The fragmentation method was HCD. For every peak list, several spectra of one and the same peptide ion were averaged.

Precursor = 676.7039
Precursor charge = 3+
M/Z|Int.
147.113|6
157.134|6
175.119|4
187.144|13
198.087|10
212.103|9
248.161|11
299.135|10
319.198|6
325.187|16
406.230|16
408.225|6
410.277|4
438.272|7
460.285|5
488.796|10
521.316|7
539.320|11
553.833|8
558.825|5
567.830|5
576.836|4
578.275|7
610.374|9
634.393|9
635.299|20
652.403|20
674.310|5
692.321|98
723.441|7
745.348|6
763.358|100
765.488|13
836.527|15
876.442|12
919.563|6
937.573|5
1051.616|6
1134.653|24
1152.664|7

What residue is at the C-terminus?
K, that is, lysine.

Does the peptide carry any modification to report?
None to report.

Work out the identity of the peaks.
147.113,y1
212.103,int(PN)
248.161,y2
319.198,y3
325.187,b3
406.230,y4
410.277,a4
438.272,b4
539.320,b5
578.275,y6
634.393,b6-H2O
635.299,y7
652.403,b6
674.310,y8-H2O
692.321,y8
745.348,y9-H2O
763.358,y9
765.488,b7
836.527,b8
876.442,y10
919.563,b9-H2O
937.573,b9
1051.616,b11
1134.653,b12-H2O
1152.664,b12

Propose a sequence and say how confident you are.
LPNITILATGGTIAGGGDSATK - almost certain

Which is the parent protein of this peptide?
L-asparaginase 2 (ansB, P00805), residues 23 to 44.